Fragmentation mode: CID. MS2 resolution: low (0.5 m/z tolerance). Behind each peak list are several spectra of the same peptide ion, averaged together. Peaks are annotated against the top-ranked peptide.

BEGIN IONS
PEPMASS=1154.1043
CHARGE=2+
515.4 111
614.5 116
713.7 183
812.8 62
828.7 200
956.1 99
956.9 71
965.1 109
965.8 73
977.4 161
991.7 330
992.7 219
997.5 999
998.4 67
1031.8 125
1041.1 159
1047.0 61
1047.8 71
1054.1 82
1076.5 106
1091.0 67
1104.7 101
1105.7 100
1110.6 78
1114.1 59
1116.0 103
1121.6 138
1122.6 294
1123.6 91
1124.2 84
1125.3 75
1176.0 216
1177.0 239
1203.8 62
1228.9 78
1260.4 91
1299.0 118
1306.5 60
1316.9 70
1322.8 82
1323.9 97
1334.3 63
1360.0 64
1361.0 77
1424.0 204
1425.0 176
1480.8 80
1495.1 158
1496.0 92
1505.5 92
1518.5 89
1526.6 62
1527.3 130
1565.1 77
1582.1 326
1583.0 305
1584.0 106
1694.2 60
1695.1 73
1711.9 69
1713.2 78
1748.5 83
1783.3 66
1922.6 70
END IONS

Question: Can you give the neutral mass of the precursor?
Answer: The calculation (m/z − 1.00728) × 2 returns 2306.194 Da.

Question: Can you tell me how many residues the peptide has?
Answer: It has 22 residues.

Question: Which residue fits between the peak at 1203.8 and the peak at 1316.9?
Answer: The gap equals 113.1 and corresponds to leucine or isoleucine (L/I), which has a residue mass of 113.1.

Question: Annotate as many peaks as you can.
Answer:
515.4 → y4
614.5 → y5
713.7 → y6
828.7 → y7
991.7 → y8
992.7 → y8 iso1
997.5 → y19++
1031.8 → y20-H2O++
1104.7 → y9 or a12
1176.0 → y10
1203.8 → b13
1316.9 → b14
1322.8 → y11
1424.0 → y12
1425.0 → y12 iso1
1495.1 → y13
1496.0 → y13 iso1
1565.1 → y14-NH3
1582.1 → y14
1583.0 → y14 iso1
1694.2 → b17
1695.1 → y15

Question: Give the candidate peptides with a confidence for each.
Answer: INSPGGSLSATM(ox)AIYDVVQLVR
Assignment confidence: almost certain

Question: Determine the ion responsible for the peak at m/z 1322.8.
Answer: The annotation at m/z 1322.8 is y11, which stands for the last 11 residues (MAIYDVVQLVR), charge 1+.

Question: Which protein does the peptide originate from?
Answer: ATP-dependent Clp protease proteolytic subunit 4, chloroplastic (CLPP4, Q94B60), residues 124 to 145.

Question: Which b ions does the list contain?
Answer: b13, b14 and b17.